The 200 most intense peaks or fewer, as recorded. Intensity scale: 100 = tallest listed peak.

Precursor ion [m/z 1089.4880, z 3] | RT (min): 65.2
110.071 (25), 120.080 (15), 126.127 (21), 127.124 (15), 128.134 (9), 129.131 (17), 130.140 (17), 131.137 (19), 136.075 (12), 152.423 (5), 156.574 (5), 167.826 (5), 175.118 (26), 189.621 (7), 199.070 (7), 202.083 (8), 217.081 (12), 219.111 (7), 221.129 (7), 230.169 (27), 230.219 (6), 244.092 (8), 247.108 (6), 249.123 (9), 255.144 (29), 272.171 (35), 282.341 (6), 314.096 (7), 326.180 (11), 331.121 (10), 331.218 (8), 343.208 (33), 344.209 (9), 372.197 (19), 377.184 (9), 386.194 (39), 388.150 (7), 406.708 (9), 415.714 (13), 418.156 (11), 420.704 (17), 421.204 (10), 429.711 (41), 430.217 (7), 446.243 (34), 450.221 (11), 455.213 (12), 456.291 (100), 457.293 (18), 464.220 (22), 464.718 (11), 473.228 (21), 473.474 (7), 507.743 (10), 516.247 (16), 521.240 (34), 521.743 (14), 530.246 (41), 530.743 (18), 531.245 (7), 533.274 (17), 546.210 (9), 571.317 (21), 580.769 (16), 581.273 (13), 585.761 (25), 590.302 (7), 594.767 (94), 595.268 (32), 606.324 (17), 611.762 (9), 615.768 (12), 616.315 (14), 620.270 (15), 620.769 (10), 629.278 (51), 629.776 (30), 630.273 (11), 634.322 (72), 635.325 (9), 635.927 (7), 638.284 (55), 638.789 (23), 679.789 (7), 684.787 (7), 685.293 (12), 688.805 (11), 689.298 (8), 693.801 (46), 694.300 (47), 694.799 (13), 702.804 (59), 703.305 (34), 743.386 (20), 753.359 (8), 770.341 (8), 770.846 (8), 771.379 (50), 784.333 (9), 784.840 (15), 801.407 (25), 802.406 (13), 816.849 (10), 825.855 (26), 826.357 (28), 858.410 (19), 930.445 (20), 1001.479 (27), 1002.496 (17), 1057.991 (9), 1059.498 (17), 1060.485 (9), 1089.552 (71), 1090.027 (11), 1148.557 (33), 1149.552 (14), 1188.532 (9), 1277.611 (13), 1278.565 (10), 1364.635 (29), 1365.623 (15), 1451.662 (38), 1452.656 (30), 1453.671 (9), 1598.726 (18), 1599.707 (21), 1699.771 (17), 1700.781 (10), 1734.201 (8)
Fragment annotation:
* 175.118 = y1 +R
* 272.171 = y2 +P
* 343.208 = y3 +A
* 456.291 = y4 +I
* 571.317 = y5 +D
* 801.407 = y7 +TE
* 930.445 = y8 +E
* 1001.479 = y9 +A
* 1148.557 = y10 +F
* 1277.611 = y11 +E
* 1364.635 = y12 +S
* 1451.662 = y13 +S
* 1598.726 = y14 +F
* 1699.771 = y15 +T
* 331.218 = b1 +[TMT6plex]-T
* 446.243 = b2 +D
* 533.274 = b3 +S
* 634.322 = b4 +T
* 771.379 = b5 +H
* 386.194 = b5++
* 858.410 = b6 +S
* 429.711 = b6++
* 473.228 = b7++ +S
* 1059.498 = b8 +N
* 530.246 = b8++
* 1188.532 = b9 +E
* 594.767 = b9++
* 638.284 = b10++ +S
* 702.804 = b11++ +E
* 784.333 = b12++ +Y
* 255.144 = y2-NH3
* 326.180 = y3-NH3
* 616.315 = b4-H2O
* 377.184 = b5-H2O++
* 420.704 = b6-H2O++
* 464.220 = b7-H2O++
* 521.240 = b8-H2O++
* 585.761 = b9-H2O++
* 629.278 = b10-H2O++
* 693.801 = b11-H2O++
* 694.300 = b11-NH3++
* 825.855 = b13-H2O++
* 606.324 = a4
* 743.386 = a5
* 199.070 = int(ES-H2O)
* 202.083 = int(SN)
* 217.081 = int(ES)
* 219.111 = int(FA)
* 221.129 = int(TF-CO)
* 244.092 = int(NE)
* 249.123 = int(TF)
* 331.121 = int(SNE)
* 418.156 = int(SSNE)
* 110.071 = immonium H
* 120.080 = immonium F
* 136.075 = immonium Y
* 230.169 = whole tag
* 126.127 = reporter
* 127.124 = reporter
* 128.134 = reporter
* 129.131 = reporter
* 130.140 = reporter
* 131.137 = reporter
* 344.209 = y3 isotope
* 421.204 = b6-H2O++ isotope
* 430.217 = b6++ isotope
* 457.293 = y4 isotope
* 464.718 = b7-H2O++ isotope
* 521.743 = b8-H2O++ isotope
* 530.743 = b8++ isotope
* 531.245 = b8++ 2nd isotope
* 595.268 = b9++ isotope
* 629.776 = b10-H2O++ isotope
* 630.273 = b10-H2O++ 2nd isotope
* 635.325 = b4 isotope
* 638.789 = b10++ isotope
* 694.799 = b11-NH3++ isotope
* 703.305 = b11++ isotope
* 784.840 = b12++ isotope
* 802.406 = y7 isotope
* 826.357 = b13-H2O++ isotope
* 1149.552 = y10 isotope
* 1452.656 = y13 isotope
* 1453.671 = y13 2nd isotope
* 1700.781 = y15 isotope
Candidate: [TMT6plex]-TDSTHSSNESEYTFSSEFAETEDIAPR [99%]
Modifications: a TMT 6/10/11-plex tag on the N-terminus | Chemical formula: C135[13C]4H205N34[15N]O56 | Monoisotopic mass: 3265.4374 Da | Share of listed intensity explained: 80% | Bonds covered: 25 of 26 | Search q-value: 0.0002 | Organism: Mus musculus | Precursor neutral mass: 3265.442 Da

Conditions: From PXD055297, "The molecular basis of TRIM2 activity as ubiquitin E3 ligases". Species listed for the study: Homo sapiens and Mus musculus. Sample details: method: TMT isobaric labelling, high pH reversed-phase fractionation, nanoLC-MS/MS DDA; fraction: fraction 3. Cleaved with trypsin. Fragmented using HCD.